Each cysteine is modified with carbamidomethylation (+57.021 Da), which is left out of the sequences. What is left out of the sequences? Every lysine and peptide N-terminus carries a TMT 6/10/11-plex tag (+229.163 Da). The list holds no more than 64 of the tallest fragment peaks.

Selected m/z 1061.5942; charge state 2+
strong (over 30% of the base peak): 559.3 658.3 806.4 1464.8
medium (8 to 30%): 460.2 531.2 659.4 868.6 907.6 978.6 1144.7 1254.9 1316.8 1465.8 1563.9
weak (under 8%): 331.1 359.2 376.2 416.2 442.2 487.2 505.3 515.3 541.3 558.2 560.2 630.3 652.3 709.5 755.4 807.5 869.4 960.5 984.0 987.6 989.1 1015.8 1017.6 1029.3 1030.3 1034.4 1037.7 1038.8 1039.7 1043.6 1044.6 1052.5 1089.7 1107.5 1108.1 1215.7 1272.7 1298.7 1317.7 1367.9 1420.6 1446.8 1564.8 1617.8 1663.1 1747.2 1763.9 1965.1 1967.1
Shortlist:
#1 ETVVPIFEATPGFEK - 0.99
Molecular formula: C94[13C]8H158N18[15N]2O28; Intensity explained: 84%; Source protein: Glutamate-rich protein 3 (ERICH3, Q5RHP9); Protein's organism: Homo sapiens; Residues whose order the peaks leave open: none
Ions assigned: 331.1 [a1], 376.2 [y1], 442.2 [b2-H2O], 460.2 [b2], 487.2 [y2-H2O], 505.3 [y2], 531.2 [a3], 541.3 [b3-H2O], 559.3 [b3], 560.2 [b3 isotope], 630.3 [a4], 652.3 [y3], 658.3 [b4], 659.4 [b4 isotope], 709.5 [y4], 755.4 [b5], 806.4 [y5], 807.5 [y5 isotope], 868.6 [b6], 907.6 [y6], 960.5 [y7-H2O], 978.6 [y7], 987.6 [a7], 1052.5 [parent-H2O^2], 1089.7 [y8-H2O], 1107.5 [y8], 1144.7 [b8], 1215.7 [b9], 1298.7 [b10-H2O], 1316.8 [b10], 1317.7 [b10 isotope], 1367.9 [y10], 1446.8 [y11-H2O], 1464.8 [y11], 1465.8 [y11 isotope], 1563.9 [y12], 1564.8 [y12 isotope], 1617.8 [b13], 1763.9 [y14]

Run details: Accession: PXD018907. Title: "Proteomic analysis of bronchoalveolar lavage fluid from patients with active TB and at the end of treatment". Taxonomy: Homo sapiens. The protease here was trypsin. Fragmentation: CID; instrument: Orbitrap Fusion Lumos. Low-resolution MS/MS; allow 0.5 m/z on fragment masses.